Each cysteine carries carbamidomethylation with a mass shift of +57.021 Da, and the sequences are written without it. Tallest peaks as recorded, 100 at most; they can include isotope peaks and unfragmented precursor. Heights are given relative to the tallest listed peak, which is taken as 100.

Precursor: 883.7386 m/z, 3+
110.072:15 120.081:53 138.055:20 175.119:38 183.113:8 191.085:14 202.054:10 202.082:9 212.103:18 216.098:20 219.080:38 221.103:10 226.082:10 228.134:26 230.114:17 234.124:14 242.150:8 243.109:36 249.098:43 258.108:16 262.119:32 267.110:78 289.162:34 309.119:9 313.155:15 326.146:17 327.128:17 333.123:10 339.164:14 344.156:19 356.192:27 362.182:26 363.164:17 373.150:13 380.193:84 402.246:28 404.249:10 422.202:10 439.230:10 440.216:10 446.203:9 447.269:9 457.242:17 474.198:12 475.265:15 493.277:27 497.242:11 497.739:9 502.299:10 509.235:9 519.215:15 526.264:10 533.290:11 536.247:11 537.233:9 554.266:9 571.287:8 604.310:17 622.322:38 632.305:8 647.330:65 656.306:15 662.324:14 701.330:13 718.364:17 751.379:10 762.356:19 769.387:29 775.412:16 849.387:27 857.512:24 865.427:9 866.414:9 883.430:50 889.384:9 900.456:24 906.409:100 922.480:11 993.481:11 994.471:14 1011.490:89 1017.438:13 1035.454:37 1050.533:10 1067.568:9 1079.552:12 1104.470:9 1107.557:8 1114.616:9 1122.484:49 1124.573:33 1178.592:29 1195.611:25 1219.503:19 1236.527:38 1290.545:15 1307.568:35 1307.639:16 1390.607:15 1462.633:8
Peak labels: 175.119 y1 +R | 289.162 y2 +N | 402.246 y3 +L | 533.290 y4 +M | 647.330 y5 +N | 762.356 y6 +D | 849.387 y7 +S | 906.409 y8 +G | 1035.454 y9 +E | 1122.484 y10 +S | 1236.527 y11 +N | 1307.568 y12 +A | 267.110 b2 +EH | 380.193 b3 +L | 493.277 b4 +I | 622.322 b5 +E | 769.387 b6 +F | 1011.490 b8 +NQ | 1124.573 b9 +L | 1195.611 b10 +A | 889.384 y8-17 | 1017.438 y9-18 | 1104.470 y10-18 | 1219.503 y11-17 | 1290.545 y12-17 | 1390.607 y13-64 | 249.098 b2-18 | 362.182 b3-18 | 475.265 b4-18 | 604.310 b5-18 | 751.379 b6-18 | 865.427 b7-18 | 993.481 b8-18 | 994.471 b8-17 | 497.242 b8-18^2+ | 1107.557 b9-17 | 1178.592 b10-17 | 191.085 int. AM(ox)-28 | 202.082 int. NS | 219.080 int. AM(ox) | 228.134 int. LN | 234.124 int. FN-28 | 242.150 int. QL | 243.109 int. NQ | 262.119 int. FN | 333.123 int. M(ox)AN | 356.192 int. NQL | 474.198 int. DNML | 110.072 immonium H | 120.081 immonium F | 497.739 b8-18^2+ M+1
Best match: EHLIEFNQLAM(ox)ANSEGSDNMLNR
Match confidence: 99%
Modifications: oxidation on M11
Elemental formula: C109H173N33O40S2
Theoretical neutral mass: 2648.1959 Da
Error: -0.7 ppm
Share of listed intensity explained: 68%

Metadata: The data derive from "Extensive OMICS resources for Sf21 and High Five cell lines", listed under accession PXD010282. The study covers Spodoptera frugiperda and Trichoplusia ni. The sample: strain: Sf21; material: cells; extract: tryptic peptides, high pH reversed-phase prefractionated; method: MaxQuant Andromeda peak list, HCD FTMS. Proteins were cut into peptides with trypsin. These are deconvoluted peaks, so an ion of higher charge, the precursor included, can appear at its 1+ m/z.